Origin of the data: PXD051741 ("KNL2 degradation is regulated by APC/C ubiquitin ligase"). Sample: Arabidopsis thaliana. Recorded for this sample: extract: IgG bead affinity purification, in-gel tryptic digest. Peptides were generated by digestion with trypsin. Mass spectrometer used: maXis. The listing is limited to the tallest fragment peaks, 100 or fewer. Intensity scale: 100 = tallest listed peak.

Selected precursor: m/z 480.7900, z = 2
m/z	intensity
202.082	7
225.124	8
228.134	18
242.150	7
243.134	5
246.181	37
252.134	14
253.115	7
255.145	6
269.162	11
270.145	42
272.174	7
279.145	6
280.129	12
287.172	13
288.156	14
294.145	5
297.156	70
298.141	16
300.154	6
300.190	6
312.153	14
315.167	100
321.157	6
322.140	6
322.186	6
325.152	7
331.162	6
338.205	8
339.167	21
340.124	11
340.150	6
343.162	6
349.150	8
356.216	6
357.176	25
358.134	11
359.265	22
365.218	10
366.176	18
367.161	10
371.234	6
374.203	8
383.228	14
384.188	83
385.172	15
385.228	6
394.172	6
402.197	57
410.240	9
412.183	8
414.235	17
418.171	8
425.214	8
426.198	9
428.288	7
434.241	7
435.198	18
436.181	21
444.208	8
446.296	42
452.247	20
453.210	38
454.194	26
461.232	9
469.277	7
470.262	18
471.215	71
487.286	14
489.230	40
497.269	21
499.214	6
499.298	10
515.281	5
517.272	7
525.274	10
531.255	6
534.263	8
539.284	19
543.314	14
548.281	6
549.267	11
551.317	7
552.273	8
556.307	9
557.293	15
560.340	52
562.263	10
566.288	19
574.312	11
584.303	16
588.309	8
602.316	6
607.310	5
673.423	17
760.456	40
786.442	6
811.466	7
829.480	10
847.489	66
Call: ISSINSIVK - confident
Modifications: none; Calculated mass: 959.5651 Da; Precursor error: +0.3 ppm; Intensity explained: 42%; Observed mass: 959.565 Da
Interpreted peaks:
y2+ 246.181
y3+ 359.265
y4+ 446.296
y5+ 560.340
y6+ 673.423
y7+ 760.456
y8+ 847.489
b3+ 288.156
b5+ 515.281
b6+ 602.316
y4-H2O+ 428.288
y5-NH3+ 543.314
y8-H2O+ 829.480
b3-H2O+ 270.145
b4-H2O+ 383.228
b5-H2O+ 497.269
b6-H2O+ 584.303
a5+ 487.286
internal SIN-H2O 297.156
internal SIV 300.190
internal SIN 315.167
internal SSIN 402.197
internal NSIV 414.235